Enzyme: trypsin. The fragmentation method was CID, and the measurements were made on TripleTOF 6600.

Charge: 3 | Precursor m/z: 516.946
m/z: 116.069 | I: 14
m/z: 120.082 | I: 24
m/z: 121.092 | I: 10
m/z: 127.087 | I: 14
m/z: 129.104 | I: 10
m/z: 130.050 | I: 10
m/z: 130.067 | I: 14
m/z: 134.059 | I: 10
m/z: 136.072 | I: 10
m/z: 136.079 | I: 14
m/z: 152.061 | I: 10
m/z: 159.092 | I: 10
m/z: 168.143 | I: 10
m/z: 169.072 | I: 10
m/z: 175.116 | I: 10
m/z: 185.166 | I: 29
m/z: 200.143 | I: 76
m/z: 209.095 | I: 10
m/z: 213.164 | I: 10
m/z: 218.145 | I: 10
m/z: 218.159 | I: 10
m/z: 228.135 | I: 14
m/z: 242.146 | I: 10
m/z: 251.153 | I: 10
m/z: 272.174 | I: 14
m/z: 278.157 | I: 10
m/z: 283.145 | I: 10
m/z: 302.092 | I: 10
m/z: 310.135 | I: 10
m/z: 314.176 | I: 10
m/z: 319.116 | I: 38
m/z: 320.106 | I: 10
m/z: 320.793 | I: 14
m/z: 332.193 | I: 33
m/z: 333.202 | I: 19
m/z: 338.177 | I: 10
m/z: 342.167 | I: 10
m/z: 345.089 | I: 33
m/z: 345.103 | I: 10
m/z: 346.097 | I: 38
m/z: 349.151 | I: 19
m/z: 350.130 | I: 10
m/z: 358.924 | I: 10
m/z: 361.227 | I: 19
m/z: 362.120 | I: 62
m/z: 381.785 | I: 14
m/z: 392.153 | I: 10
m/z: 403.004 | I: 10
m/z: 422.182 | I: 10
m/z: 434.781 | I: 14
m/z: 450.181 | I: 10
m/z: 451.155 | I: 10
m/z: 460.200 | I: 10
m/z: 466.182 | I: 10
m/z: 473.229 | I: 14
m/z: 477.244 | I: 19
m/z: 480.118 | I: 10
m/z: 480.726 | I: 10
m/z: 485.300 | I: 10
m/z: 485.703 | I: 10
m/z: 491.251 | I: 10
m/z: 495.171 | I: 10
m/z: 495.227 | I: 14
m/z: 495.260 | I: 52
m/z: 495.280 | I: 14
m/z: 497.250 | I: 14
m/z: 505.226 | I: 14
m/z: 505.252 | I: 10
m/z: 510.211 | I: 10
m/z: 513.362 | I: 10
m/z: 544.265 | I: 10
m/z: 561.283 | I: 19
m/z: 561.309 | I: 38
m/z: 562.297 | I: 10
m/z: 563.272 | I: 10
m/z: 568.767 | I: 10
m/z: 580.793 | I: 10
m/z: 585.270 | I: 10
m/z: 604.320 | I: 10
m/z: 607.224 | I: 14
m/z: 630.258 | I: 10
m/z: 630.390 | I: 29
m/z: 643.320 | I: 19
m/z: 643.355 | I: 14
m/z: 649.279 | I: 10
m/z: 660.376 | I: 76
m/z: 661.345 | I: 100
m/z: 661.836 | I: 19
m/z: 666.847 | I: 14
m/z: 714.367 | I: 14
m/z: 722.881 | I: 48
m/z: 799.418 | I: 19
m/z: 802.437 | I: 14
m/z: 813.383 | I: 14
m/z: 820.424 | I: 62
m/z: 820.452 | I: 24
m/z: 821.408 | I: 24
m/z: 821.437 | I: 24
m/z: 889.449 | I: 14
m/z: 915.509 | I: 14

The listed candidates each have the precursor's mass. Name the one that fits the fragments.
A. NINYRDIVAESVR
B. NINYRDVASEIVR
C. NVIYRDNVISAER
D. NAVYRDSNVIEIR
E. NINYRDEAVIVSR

Answer: A

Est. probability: 0.98
Peak labels:
- y1, 175.116
- y3, 361.227
- y5, 561.309
- y6, 660.376
- y10^2, 604.320
- b2, 228.135
- b3, 342.167
- b4, 505.252
- b5, 661.345
- b7, 889.449
- y4-17, 473.229
- y5-17, 544.265
- y6-17, 643.355
- b5-18, 643.320
- a2, 200.143
- a3, 314.176
- a4, 477.244
- Y immonium, 136.079